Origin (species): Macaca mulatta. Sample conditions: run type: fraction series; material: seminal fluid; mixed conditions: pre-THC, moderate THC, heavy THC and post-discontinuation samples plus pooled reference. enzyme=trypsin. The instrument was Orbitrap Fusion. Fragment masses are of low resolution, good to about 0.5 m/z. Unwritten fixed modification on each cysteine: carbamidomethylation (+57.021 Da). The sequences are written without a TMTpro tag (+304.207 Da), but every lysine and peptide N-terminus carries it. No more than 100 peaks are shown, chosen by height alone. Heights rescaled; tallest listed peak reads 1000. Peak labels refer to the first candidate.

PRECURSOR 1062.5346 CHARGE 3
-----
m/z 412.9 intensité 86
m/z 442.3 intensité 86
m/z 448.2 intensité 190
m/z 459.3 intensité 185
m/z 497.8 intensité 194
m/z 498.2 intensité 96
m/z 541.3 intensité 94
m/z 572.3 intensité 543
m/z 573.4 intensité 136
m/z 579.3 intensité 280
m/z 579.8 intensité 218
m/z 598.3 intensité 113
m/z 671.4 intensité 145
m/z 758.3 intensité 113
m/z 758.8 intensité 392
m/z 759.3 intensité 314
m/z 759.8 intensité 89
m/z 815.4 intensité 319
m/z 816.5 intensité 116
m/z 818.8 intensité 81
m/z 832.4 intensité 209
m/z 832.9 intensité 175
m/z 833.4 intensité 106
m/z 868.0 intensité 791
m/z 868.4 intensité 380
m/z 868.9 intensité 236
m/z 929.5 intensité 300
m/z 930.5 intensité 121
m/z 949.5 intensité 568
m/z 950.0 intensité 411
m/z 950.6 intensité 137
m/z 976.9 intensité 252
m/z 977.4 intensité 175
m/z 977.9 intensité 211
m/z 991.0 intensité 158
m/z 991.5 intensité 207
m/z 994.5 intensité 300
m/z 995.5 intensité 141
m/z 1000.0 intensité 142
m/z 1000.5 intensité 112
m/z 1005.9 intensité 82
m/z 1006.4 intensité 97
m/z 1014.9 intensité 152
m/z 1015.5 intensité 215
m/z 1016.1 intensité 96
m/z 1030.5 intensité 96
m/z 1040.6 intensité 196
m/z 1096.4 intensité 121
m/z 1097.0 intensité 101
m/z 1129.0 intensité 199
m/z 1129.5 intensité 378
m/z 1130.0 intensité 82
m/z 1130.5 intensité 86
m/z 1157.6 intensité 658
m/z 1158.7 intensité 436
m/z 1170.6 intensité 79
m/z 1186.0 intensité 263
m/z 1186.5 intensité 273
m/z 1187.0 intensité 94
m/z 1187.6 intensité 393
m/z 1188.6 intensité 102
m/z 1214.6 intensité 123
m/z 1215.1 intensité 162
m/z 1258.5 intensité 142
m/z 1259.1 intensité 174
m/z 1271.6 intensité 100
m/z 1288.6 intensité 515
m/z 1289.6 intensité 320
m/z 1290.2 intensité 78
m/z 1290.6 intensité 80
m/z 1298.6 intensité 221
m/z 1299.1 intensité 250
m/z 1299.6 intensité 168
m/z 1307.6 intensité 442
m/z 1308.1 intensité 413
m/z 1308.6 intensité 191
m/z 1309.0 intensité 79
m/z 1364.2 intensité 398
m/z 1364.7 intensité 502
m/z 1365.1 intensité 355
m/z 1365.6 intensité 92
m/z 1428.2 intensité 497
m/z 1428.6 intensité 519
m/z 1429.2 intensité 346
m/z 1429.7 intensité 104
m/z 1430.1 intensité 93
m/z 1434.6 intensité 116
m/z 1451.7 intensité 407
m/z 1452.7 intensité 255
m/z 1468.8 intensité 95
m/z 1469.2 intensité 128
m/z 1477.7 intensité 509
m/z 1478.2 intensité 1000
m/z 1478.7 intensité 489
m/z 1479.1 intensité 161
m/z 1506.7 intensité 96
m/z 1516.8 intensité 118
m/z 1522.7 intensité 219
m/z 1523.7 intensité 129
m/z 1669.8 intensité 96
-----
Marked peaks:
459.3,y4
572.3,y5 +L
671.4,y6 +V
758.3,y7 +S
815.4,y8 +G
929.5,y9 +N
1187.6,y11 +EE
1288.6,y12 +T
1451.7,y13 +Y
1522.7,y14 +A
1669.8,y15 +F
1014.9,y18^2 +PFD
1096.4,y19^2 +Y
442.3,b1 +H
541.3,b2 +V
598.3,b3 +G
412.9,b5^2 +PE
448.2,b6^2 +A
994.5,b7 +V
497.8,b7^2
1157.6,b8 +Y
579.3,b8^2
1516.8,b11 +PFD
758.8,b11^2
832.4,b12^2 +F
868.0,b13^2 +A
949.5,b14^2 +Y
1000.0,b15^2 +T
1129.0,b17^2 +EE
1186.5,b18^2 +N
1214.6,b19^2 +G
1307.6,b21^2 +SV
1364.7,b22^2 +L
1428.6,b23^2 +Q
1478.2,b24^2 +V
1170.6,y11-NH3
1434.6,y13-NH3
991.0,b15-H2O^2
1298.6,b21-H2O^2
1468.8,b24-H2O^2
573.4,y5 isotope
816.5,y8 isotope
930.5,y9 isotope
995.5,b7 isotope
1158.7,b8 isotope
1188.6,y11 isotope
1289.6,y12 isotope
1452.7,y13 isotope
1523.7,y14 isotope
Top candidate: HVGPEAVYPFDFAYTEENGSVLQVGR
Conf.: 99%
Runners-up: n/a
Mods: only the fixed ones
Elemental formula: C139[13C]7H214N34[15N]2O44
Precursor mass error: +0.9 ppm
Bond coverage: 20 of 25
Observed mass: 3184.582 Da